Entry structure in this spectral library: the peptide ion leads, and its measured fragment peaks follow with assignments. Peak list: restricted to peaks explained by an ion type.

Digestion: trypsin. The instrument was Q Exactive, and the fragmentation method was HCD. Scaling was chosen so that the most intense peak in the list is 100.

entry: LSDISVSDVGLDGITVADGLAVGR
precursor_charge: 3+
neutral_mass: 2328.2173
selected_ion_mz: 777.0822
mz_values: [171.1129,173.1286,175.1191,183.1128,187.1077,201.1234,215.1140,229.1183,232.1404,254.1502,272.1608,286.1398,298.1399,302.1348,316.1504,331.2089,343.1614,357.1765,385.2064,387.1870,401.2401,402.2458,403.1835,429.2338,498.2566,515.3311,516.2670,572.3519,597.3259,615.3413,687.3786,758.4161,817.3929,857.4847,898.4516,916.4640,940.5248,958.5325,973.4882,1071.6132,1128.6400,1240.6073,1243.6656,1258.6160,1413.7695,1454.7391]
intensity_values: [7,28,10,5,6,30,5,5,24,7,5,11,21,5,36,17,5,4,5,4,15,28,4,8,4,8,5,75,9,5,52,100,6,35,5,5,4,77,5,4,9,5,11,9,7,4]
annotation: ["internal GL","a2+","y1+","b2-H2O+","internal SV","b2+","y2-NH3+","internal DI","y2+","internal GIT-H2O","internal GIT","internal GLD","b3-H2O+","internal VSD","b3+","y3+","internal GLDG","internal ADGL","internal DVGL","internal DGIT","a4+","y4+","internal SDIS","b4+","b5-H2O+","y5+","b5+","y6+","b6-H2O+","b6+","y7+","y8+","b8+","y9+","b9-H2O+","b9+","y10-H2O+","y10+","b10+","y11+","y12+","b13-H2O+","y13+","b13+","y15+","b15-H2O+"]
Reliability: 0.99

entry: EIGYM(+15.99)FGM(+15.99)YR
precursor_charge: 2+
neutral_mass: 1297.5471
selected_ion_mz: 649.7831
mz_values: [102.0554,120.0810,136.0758,175.1190,193.0972,215.1391,221.0921,225.1233,243.1340,267.1165,282.1446,295.1116,300.1557,321.1552,338.1825,368.1273,386.6762,418.6754,445.2085,478.2412,485.2175,500.2076,542.2394,592.2435,625.3092,689.3078,772.3447,836.3426,935.4075,992.4297,1056.4296]
intensity_values: [11,15,96,12,31,100,9,23,13,6,8,4,6,3,8,9,7,11,15,18,3,3,28,5,26,40,28,18,4,31,13]
annotation: ["a1+","imm(F)","imm(Y)","y1+","internal GY-CO","a2+","internal GY","b2-H2O+","b2+","internal M(+15.99)F-CO","b3-H2O+","internal M(+15.99)F","b3+","y2-NH3+","y2+","internal GYM(+15.99)","y6-CH4SO++","y6++","b4-H2O+","y4-CH4SO+","y3+","y7++","y4+","b5-H2O+","y5-CH4SO+","y5+","y6-CH4SO+","y6+","y7-CH4SO+","y8-CH4SO+","y8+"]
Reliability: 0.99

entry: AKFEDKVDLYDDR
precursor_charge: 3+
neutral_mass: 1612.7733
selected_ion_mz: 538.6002
mz_values: [120.0809,136.0758,158.0926,175.1190,183.1129,200.1394,201.1233,229.1186,244.1291,249.1232,273.1193,277.1183,290.1457,329.1971,343.1980,347.2081,355.1616,373.1721,392.1452,405.1726,458.2264,467.2374,472.2422,512.2589,514.9195,515.2538,520.2415,568.2365,569.7730,591.2738,625.2896,625.7901,634.2952,681.3201,698.8260,707.8276,719.3737,796.3467,895.4158,1023.5084,1138.5399]
intensity_values: [27,20,4,50,12,40,11,4,27,22,5,17,100,5,7,8,4,4,14,22,4,6,5,12,12,15,9,43,16,6,10,10,9,52,5,52,6,84,43,7,15]
annotation: ["imm(F)","imm(Y)","y1-NH3+","y1+","b2-NH3+","b2+","internal DL-CO","internal DL","internal DK","internal FE-CO","y2-NH3+","internal FE","y2+","b3-H2O+","internal DKV","b3+","internal EDK-H2O","internal EDK","internal FED","y3+","internal DKVD","b8++","internal EDKV","y8++","y12+++","y12+++ isotope","internal KFED","y4+","y9++","b5+","y10-H2O++","y10-H2O++ isotope","y10++","y5+","y11-H2O++","y11++","b6+","y6+","y7+","y8+","y9+"]
Reliability: 0.99

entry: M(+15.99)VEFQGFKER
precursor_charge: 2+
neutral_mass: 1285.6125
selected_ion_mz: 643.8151
mz_values: [101.0712,102.0553,120.0809,175.1188,183.1127,219.1159,229.1180,247.1108,276.1340,304.1612,312.1549,358.1428,374.1918,376.1532,432.2558,456.2401,459.2237,511.7569,520.7615,523.2210,570.2954,579.3243,611.8141,619.3198,636.3456,746.3944,747.3782,764.4039,894.4456,911.4721,1022.5060,1040.5153,1139.5817]
intensity_values: [5,7,15,24,17,100,2,39,5,10,14,3,3,33,9,6,3,6,9,2,3,5,22,3,39,2,6,27,3,46,7,55,6]
annotation: ["imm(Q)","imm(E)","imm(F)","y1+","b2-CH4SO+","a2+","internal VE","b2+","internal FQ","y2+","b3-CH4SO+","b3-H2O+","y6-NH3++","b3+","y3+","y7++","b4-CH4SO+","y8-H2O++","y8++","b4+","y9++","y4+","precursor-CH4SO++","y5-NH3+","y5+","y6-H2O+","y6-NH3+","y6+","y7-NH3+","y7+","y8-H2O+","y8+","y9+"]
Reliability: 0.99